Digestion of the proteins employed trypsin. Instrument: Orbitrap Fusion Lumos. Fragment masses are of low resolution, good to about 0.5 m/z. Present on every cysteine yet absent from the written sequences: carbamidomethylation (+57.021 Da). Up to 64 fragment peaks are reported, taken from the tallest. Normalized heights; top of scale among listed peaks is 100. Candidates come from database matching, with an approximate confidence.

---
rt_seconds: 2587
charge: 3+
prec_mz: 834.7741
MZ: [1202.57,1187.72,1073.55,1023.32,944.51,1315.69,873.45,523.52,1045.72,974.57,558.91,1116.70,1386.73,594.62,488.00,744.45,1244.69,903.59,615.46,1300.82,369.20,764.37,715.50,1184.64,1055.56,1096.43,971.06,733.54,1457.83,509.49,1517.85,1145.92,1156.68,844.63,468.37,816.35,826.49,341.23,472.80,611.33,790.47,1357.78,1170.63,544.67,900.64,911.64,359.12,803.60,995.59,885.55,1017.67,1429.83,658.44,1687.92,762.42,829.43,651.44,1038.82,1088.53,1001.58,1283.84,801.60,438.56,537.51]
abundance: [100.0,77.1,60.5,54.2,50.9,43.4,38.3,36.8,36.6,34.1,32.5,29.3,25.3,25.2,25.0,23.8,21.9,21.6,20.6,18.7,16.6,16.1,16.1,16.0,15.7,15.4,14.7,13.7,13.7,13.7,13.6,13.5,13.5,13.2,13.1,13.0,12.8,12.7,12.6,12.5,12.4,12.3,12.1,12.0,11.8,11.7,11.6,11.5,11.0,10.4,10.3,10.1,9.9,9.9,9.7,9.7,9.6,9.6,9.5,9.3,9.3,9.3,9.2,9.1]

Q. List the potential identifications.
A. VIVGGHGLGLAAAAIEEAEEFVHGR
Estimated probability: 99%

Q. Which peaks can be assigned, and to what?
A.
369.20 y(3)+
468.37 y(4)+
472.80 y(8)++
488.00 b(11)++
523.52 b(12)++
537.51 y(9)++
558.91 b(13)++
594.62 b(14)++
615.46 y(5)+
658.44 y(11)++
715.50 b(16)++ or b(8)-H2O+
733.54 b(8)+
744.45 y(6)+
790.47 b(9)+
873.45 y(7)+
885.55 y(17)++ or b(10)-H2O+
903.59 b(10)+
944.51 y(8)+
974.57 b(11)+
1045.72 b(12)+
1055.56 y(9)-H2O+
1073.55 y(9)+
1096.43 y(22)++
1116.70 b(13)+
1145.92 y(23)++
1184.64 y(10)-H2O+
1187.72 b(14)+
1202.57 y(10)+
1300.82 b(15)+
1315.69 y(11)+
1386.73 y(12)+
1429.83 b(16)+
1457.83 y(13)+

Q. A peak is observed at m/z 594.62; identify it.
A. Peak m/z 594.62 -> b(14)++: the first 14 residues (VIVGGHGLGLAAAA), charge 2+.

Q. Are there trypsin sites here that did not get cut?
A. No site was missed.

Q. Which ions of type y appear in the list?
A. y3, y4, y5, y6, y7, y8, y9, y10, y11, y12, y13, y22 and y23.